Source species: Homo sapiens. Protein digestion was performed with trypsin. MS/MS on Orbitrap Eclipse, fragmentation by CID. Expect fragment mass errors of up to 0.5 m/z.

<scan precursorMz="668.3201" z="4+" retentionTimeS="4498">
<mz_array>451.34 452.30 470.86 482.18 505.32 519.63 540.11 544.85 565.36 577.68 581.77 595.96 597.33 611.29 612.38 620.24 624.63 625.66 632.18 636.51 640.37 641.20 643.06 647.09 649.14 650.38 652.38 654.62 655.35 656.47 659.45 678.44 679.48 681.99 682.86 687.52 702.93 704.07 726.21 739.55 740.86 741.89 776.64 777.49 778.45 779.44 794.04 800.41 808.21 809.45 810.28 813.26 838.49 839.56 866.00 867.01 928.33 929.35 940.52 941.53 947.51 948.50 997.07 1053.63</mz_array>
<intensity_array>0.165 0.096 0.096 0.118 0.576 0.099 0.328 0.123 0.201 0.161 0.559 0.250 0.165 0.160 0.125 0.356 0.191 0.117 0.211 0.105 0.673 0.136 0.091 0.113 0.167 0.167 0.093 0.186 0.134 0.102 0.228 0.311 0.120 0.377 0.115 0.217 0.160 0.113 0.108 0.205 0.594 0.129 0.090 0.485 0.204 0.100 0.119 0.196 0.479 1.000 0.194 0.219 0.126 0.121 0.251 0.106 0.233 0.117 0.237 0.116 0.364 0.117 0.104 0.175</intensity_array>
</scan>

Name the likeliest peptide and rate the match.
[TMTpro]-FLLVYLHGDDHQDSDEFC[Carbamidomethyl]R (near certain, 99%)

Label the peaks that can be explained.
809.45 -> y13^2 | 740.86 -> y12^2 | 581.77 -> b12^3 | 777.49 -> b4 | 808.21 -> b11^2 | 681.99 -> b9^2 | 947.51 -> y15^2 | 620.24 -> b13^3 | 540.11 -> y13^3 | 678.44 -> b3 | 866.00 -> y14^2 | 595.96 -> b7^2 | 940.52 -> b5 | 928.33 -> y7 | 813.26 -> y6 | 739.55 -> b10^2 | 778.45 -> b4 13C | 565.36 -> b2 | 1053.63 -> b6 or y17^2 | 597.33 -> y9^2 | 611.29 -> y4 | 679.48 -> b3 13C | 482.18 -> y3 | 929.35 -> y7 13C | 941.53 -> b5 13C | 726.21 -> y5 | 997.07 -> y16^2

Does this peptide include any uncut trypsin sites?
No.

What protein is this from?
FAS-associated factor 2 (FAF2, Q96CS3), residues 172 to 190.

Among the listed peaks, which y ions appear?
y3, y4, y5, y6, y7, y9, y12, y13, y14, y15 and y16.

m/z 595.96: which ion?
m/z 595.96, ion b7^2, the first 7 residues (FLLVYLH), charge 2+.